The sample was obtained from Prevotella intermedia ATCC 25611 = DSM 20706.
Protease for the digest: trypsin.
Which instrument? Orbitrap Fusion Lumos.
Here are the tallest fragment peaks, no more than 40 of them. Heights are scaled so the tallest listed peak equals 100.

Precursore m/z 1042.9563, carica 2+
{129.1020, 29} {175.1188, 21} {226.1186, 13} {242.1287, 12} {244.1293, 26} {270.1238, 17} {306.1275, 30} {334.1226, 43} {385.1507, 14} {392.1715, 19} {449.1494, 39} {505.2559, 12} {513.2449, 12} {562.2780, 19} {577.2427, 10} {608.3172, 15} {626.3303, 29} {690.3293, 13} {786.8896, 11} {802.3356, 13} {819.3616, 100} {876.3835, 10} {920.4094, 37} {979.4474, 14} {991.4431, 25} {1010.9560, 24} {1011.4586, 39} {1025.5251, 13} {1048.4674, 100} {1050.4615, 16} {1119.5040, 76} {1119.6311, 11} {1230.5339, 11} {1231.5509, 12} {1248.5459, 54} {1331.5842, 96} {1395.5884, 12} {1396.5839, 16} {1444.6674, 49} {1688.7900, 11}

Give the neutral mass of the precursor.
2083.898 Da, found by subtracting 1.00728 from the m/z and multiplying the difference by 2.

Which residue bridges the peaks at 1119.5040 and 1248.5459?
A difference of 129.0419 is observed; it matches glutamate (E), residue mass 129.0426.

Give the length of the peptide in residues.
It contains 18 residues.

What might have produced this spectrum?
M(ox)WDKLM(ox)EAGATPC(cam)GLGC(cam)R
Assignment confidence: very high, 99%

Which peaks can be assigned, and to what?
{"y1": 175.1188, "DK internal": 244.1293, "b2-CH4SO": 270.1238, "a2": 306.1275, "b2": 334.1226, "b3-CH4SO": 385.1507, "y3": 392.1715, "b3": 449.1494, "y4": 505.2559, "b4-CH4SO": 513.2449, "y5": 562.2780, "b4": 577.2427, "b5-CH4SO": 626.3303, "b5": 690.3293, "y7-NH3": 802.3356, "y7": 819.3616, "y8": 920.4094, "y9": 991.4431, "precursor-CH4SO^2+": 1010.9560, "precursor-CH4SO^2+ isotope": 1011.4586, "y10": 1048.4674, "y11": 1119.5040, "y12-H2O": 1230.5339, "y12": 1248.5459, "y13-CH4SO": 1331.5842, "y13": 1395.5884, "y13 isotope": 1396.5839, "y14-CH4SO": 1444.6674}

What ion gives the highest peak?
Peak m/z 1048.4674 -> y10: the last 10 residues (GATPCGLGCR), charge 1+.

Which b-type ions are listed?
b2, b3, b4 and b5.